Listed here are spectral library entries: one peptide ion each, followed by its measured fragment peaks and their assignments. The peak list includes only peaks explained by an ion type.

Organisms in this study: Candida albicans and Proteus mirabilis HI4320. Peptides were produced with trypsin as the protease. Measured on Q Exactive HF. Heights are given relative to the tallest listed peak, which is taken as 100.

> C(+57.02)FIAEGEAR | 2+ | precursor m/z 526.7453
120.081[47%] = F immonium
133.043[16%] = a1
158.093[17%] = y1-17
175.120[54%] = y1
229.130[7%] = y2-17
246.156[27%] = y2
258.111[6%] = internal AEG
280.112[100%] = a2
308.108[20%] = b2
421.192[8%] = b3
432.219[22%] = y4
561.263[14%] = y5
632.300[46%] = y6
745.386[43%] = y7
Certainty: 0.99